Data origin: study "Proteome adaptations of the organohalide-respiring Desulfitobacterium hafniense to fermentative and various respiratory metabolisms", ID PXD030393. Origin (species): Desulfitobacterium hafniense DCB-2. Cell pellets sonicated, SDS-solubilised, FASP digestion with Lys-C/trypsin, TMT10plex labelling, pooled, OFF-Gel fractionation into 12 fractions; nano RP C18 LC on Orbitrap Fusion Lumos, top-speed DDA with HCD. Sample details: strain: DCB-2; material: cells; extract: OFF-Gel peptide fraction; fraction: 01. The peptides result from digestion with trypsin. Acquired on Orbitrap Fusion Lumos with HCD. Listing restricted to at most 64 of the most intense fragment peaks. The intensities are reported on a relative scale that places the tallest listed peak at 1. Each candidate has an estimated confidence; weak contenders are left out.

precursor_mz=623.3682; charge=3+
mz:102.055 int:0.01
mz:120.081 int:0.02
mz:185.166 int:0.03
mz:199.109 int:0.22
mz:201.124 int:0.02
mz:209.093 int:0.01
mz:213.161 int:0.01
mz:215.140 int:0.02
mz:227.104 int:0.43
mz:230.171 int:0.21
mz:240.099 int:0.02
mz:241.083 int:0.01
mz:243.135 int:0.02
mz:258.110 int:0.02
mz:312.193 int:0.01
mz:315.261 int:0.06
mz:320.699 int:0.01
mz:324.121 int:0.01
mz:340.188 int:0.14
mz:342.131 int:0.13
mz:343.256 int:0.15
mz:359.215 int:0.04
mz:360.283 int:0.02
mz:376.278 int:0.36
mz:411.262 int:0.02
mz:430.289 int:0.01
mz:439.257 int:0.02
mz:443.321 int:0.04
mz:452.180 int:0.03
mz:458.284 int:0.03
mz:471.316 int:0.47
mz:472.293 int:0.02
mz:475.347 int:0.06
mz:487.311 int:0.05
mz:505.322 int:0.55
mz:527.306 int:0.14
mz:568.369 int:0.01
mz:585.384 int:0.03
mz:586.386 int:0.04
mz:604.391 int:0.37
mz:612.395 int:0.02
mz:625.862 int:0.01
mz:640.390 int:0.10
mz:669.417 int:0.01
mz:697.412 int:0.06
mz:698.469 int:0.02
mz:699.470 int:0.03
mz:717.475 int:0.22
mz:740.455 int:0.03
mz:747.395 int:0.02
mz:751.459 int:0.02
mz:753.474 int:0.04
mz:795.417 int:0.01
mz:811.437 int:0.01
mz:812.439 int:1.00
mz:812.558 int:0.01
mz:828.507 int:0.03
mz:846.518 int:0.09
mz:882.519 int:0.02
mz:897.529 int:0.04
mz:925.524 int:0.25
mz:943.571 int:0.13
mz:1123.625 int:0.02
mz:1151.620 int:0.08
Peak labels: 102.055 imm(E); 185.166 LV-CO internal; 199.109 PE-CO internal; 209.093 PE-H2O internal; 213.161 LV internal; 215.140 EL-CO internal; 227.104 PE internal; 230.171 cleaved tag; 243.135 EL internal; 315.261 a1; 324.121 PED-H2O internal; 340.188 IPE internal; 342.131 PED internal; 343.256 b1; 376.278 y1; 439.257 PELV internal; 443.321 a2; 471.316 b2; 472.293 y6++; 487.311 y2-H2O; 505.322 y2; 568.369 b3; 604.391 y3; 669.417 a4; 697.412 b4; 699.470 y4-H2O; 717.475 y4; 795.417 b5-NH3; 812.439 b5; 828.507 y5-H2O; 846.518 y5; 897.529 a6; 925.524 b6; 943.571 y6; 1123.625 a8; 1151.620 b8
Proposed peptides:
* (tmt)-IQPEDIPELVEK(tmt), 0.99
Mods: a TMT 6/10/11-plex tag on the N-terminus and a TMT 6/10/11-plex tag on K12
Elemental formula: C79[13C]8H144N16[15N]2O26
Monoisotopic mass: 1867.0708 Da
Bonds covered: 11 of 11
Source protein: NADH dehydrogenase (Quinone) (Dhaf_1397, B8FNS8)
Species: Desulfitobacterium hafniense
Stretches of unproven order: none